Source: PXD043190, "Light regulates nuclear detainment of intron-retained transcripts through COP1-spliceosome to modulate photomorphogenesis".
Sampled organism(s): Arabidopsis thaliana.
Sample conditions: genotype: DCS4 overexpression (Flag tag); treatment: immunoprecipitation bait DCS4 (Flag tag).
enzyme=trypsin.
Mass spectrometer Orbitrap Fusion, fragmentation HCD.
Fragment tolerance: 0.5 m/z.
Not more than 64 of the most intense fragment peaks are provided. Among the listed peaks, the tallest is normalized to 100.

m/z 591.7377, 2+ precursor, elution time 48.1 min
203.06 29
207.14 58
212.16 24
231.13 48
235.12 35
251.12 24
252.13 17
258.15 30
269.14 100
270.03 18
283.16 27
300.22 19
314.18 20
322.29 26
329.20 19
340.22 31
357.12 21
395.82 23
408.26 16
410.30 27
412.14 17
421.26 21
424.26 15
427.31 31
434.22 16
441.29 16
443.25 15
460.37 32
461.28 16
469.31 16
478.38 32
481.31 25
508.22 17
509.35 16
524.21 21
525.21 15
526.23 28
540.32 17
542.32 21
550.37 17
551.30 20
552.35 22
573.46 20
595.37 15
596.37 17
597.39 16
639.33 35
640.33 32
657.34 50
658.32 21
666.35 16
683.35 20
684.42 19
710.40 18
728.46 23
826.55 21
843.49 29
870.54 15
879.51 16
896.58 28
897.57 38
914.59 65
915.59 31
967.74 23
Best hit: DDSGPNAWAYS
Match confidence: 99%
Modified residues: none; Mass error: -1.4 ppm; Intensity explained: 27%; Backbone bonds with an ion: 4 of 10; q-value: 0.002; Order taken from the database: S3-A7, Y10-S11
Peak annotations:
a2 203.06
b2 231.13
y2-H2O 251.12
y2 269.14
b3-H2O 300.22
y3 340.22
b4-H2O 357.12
y4 526.23
b7-H2O 639.33
b7 657.34
b7 M+1 658.32
b8 843.49